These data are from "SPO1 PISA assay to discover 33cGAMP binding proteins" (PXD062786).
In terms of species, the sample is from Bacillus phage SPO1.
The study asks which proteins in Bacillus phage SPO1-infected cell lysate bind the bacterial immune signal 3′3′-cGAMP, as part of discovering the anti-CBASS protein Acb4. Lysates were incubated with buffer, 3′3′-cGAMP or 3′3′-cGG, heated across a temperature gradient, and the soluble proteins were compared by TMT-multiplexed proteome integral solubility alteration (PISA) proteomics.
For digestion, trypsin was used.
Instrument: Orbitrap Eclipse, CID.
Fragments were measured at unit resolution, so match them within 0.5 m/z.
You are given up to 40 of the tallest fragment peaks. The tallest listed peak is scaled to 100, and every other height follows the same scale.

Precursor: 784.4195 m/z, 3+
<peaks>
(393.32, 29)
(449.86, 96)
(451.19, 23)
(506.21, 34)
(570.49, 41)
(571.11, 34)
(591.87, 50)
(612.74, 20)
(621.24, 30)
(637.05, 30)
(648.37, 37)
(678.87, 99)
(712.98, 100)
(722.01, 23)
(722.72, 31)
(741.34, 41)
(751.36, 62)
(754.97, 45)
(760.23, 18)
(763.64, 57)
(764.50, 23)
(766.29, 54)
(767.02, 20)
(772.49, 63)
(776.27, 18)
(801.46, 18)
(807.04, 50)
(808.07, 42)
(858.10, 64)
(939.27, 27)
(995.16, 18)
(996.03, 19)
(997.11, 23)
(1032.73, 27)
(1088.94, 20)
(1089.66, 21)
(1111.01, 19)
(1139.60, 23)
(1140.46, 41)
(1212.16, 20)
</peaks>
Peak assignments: b9++ 678.87, b5++ 449.86, b13++ 858.10, b11++ 772.49, y7+ 807.04, b7+ 1140.46, b7++ 570.49, b6++ 506.21, b10++ 722.72, b8++ 621.24, y5+ 637.05, b4++ 393.32, b14++ 939.27, b16++ 1032.73, b15++ 997.11, b17++ 1088.94, b12++ 801.46, y9+ 995.16
Best candidate: [TMTpro]-IHTELIETDSTGLYDALR
Conf.: 0.99
Modified residues: a TMTpro tag on the N-terminus; Molecular formula: C97[13C]7H168N24[15N]2O35; Calculated mass: 2350.2341 Da; Mass error: +1.1 ppm; Matched intensity: 49%; Bond coverage: 14 of 17